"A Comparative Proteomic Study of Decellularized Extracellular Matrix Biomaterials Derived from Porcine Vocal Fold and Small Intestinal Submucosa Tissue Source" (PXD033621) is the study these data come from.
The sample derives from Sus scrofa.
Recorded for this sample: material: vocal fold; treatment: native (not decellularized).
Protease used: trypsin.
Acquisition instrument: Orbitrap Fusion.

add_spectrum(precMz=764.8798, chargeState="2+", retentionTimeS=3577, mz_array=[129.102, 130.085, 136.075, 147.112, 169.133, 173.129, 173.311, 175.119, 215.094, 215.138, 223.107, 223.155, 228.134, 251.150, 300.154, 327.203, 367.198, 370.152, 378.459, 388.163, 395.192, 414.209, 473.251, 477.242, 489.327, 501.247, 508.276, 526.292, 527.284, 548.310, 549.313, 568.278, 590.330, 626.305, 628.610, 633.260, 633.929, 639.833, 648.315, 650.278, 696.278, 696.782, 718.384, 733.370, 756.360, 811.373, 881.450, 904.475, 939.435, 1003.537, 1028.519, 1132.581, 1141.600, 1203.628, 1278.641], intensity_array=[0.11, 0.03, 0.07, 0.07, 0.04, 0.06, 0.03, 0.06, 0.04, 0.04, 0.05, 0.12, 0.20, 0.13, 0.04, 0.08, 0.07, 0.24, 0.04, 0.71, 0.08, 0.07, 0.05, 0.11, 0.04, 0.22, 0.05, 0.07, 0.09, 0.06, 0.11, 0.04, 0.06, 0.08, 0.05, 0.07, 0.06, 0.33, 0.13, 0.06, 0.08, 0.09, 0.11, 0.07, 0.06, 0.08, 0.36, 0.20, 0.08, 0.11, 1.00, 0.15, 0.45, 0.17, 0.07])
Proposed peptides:
1. SYHIFYQITSNR (very high)
Mods: none
Theoretical neutral mass: 1527.7470 Da
Error: -1.3 ppm
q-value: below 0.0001
Matched peaks:
mz,ion
136.075,Y immonium
175.119,y1
215.138,internal-IT
223.107,a2
223.155,internal-HI-CO
251.150,internal-HI
370.152,b3-H2O
388.163,b3
473.251,a4
477.242,y4
501.247,b4
568.278,b9-H2O++
590.330,y5
639.833,y10++
648.315,b5
718.384,y6
756.360,precursor-NH3++
811.373,b6
881.450,y7
939.435,b7
1028.519,y8
1141.600,y9